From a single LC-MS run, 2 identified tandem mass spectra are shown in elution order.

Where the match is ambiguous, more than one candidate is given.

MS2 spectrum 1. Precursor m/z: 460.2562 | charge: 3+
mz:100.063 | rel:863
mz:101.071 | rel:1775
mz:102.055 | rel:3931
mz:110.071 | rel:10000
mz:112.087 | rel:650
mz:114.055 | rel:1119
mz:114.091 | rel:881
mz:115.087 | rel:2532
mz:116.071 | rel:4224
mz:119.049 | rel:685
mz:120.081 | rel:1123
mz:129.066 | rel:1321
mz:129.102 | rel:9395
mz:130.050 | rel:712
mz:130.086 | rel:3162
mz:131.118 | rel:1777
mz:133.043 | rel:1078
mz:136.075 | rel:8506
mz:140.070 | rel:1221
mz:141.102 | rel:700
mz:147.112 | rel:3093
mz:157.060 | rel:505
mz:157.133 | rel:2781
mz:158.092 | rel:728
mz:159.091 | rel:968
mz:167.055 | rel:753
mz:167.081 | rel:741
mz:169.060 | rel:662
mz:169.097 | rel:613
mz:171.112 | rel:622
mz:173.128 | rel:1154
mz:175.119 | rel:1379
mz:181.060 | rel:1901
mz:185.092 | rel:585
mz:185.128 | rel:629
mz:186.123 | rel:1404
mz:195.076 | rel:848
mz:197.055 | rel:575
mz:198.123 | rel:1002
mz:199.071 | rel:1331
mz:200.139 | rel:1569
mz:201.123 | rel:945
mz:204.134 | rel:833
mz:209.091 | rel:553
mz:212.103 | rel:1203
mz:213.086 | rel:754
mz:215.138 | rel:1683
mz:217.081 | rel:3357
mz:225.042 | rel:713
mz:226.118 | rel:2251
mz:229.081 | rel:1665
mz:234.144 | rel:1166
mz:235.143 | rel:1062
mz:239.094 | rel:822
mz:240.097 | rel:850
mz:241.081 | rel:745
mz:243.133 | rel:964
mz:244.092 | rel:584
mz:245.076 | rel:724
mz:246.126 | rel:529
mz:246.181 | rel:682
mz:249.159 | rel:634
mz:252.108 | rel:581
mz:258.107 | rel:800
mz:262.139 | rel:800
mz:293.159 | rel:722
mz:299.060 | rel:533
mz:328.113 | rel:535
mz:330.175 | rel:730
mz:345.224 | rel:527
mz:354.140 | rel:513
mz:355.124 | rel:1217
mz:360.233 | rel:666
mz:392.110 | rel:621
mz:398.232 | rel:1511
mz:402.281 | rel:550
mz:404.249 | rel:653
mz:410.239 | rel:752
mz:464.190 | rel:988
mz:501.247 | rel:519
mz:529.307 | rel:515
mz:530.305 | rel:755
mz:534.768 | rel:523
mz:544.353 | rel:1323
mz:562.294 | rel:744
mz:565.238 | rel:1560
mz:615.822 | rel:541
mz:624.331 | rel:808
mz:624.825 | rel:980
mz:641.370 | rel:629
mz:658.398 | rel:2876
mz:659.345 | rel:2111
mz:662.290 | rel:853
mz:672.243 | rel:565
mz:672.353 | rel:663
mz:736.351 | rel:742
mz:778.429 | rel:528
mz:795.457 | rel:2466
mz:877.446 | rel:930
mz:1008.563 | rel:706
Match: IQENVHNAIRGK
How sure: 98%
Modified residues: none
Calculated mass: 1377.7477 Da
Bonds covered: 7 of 11
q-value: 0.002
From protein: Inter-alpha-trypsin inhibitor heavy chain H3 (ITIH3, F7AE68)
Taxon: Equus caballus
Order not shown by the fragments: I1-E3, N4-V5, A8-I9
Fragment annotation: Imm-H = 110.071 | y1-H2O+ = 129.102 | Imm-E = 102.055 | y1-NH3+ = 130.086 | y1+ = 147.112 | y6+ = 658.398 | y7+ = 795.457 | Imm-Q = 101.071 | y7++ = 398.232 | y2-H2O+ = 186.123 | y5+ = 544.353 | y11-NH3++ = 624.825 | y2+ = 204.134 | y11-H2O++ = 624.331 | y9+ = 1008.563 | y3+ = 360.233 | Imm-R-NH3 = 112.087 | y6-NH3+ = 641.370 | y7-NH3+ = 778.429

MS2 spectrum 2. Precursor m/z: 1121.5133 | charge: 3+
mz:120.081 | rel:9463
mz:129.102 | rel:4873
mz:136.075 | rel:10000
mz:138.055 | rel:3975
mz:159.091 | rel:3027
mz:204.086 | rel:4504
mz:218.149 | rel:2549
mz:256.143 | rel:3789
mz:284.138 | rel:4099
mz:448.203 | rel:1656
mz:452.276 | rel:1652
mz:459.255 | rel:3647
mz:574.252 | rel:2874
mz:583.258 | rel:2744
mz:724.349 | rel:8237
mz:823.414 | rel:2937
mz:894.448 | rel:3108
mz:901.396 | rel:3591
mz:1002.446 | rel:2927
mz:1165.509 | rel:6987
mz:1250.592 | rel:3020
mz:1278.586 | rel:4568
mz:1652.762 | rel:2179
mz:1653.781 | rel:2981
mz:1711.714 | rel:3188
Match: TSRNPETDTYILFNPWC[+57.0215]EEDAVYLDDAK
How sure: 90%
Modified residues: carbamidomethylation on C17
Calculated mass: 3361.5085 Da
Bonds covered: 9 of 27
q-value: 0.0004
From protein: Coagulation factor XIII A chain (F13A1, F6UZI2)
Taxon: Equus caballus
Order not shown by the fragments: T1-D8, L12-D20, Y23-L24, A27-K28
Fragment annotation: Imm-Y = 136.075 | Imm-F = 120.081 | y6+ = 724.349 | b10+ = 1165.509 | y1-H2O+ = 129.102 | b11+ = 1278.586 | internal-PW = 284.138 | internal-PW-CO = 256.143 | b8+ = 901.396 | y8+ = 894.448 | Imm-W = 159.091 | a11+ = 1250.592 | y7+ = 823.414 | b9+ = 1002.446 | b10-H2O++ = 574.252 | b10++ = 583.258 | y2+ = 218.149 | y4+ = 448.203

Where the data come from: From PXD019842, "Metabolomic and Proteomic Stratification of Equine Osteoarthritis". Sample: Equus caballus. Sample details: material: synovial fluid; extract: ProteoMiner depleted. Digestion was done with trypsin. For these measurements the instrument was Q Exactive.